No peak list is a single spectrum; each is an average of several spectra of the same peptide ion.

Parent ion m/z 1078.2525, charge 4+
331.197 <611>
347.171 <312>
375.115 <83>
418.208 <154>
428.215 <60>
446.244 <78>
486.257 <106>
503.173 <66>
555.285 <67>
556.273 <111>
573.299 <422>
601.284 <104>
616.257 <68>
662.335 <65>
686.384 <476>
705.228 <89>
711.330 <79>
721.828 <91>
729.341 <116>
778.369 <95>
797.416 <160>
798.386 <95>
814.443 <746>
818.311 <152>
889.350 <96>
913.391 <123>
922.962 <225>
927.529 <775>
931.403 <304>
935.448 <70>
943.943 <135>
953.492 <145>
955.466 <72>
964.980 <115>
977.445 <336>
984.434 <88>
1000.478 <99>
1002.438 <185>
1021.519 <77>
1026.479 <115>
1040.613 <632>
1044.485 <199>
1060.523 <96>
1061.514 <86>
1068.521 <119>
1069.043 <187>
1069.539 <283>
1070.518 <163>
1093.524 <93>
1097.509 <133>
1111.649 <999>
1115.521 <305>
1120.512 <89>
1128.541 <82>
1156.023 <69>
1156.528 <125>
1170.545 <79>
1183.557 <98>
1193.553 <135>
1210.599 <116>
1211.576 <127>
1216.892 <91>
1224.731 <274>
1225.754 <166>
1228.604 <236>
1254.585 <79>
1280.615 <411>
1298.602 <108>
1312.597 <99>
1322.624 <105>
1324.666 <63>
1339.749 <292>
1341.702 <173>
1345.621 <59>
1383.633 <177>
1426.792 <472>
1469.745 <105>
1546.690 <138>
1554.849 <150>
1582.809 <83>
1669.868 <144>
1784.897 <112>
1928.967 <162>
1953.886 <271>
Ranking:
1. FQAAMLAADDDRHITTEIANATPFYYAEDDHQQYLHK (very strong)
Chemical formula: C191H277N51O62S; Calculated monoisotopic mass: 4308.9811 Da; Taxon: Escherichia coli; Residues whose order the peaks leave open: F1-Q2, A7-H13, T15-E17, N20-A21, P23-Y25, H31-K37
Assignments: 347.171 -> b3, 418.208 -> b4, 428.215 -> internal EIAN, 662.335 -> b6, 721.828 -> b13(2+), 778.369 -> b14(2+), 943.943 -> b17(2+), 953.492 -> y7, 977.445 -> y15(2+), 1000.478 -> b18(2+), 1068.521 -> y8, 1120.512 -> y18(2+), 1128.541 -> b21(2+), 1156.023 -> y19(2+), 1156.528 -> y19(2+) isotope, 1170.545 -> b22-NH3(2+), 1183.557 -> y9, 1216.892 -> y31(3+), 1254.585 -> y32(3+), 1312.597 -> y10, 1345.621 -> y35(3+), 1383.633 -> y11, 1546.690 -> y12, 1953.886 -> y15

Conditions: The sample comes from Escherichia coli. Spectra were acquired by HCD fragmentation.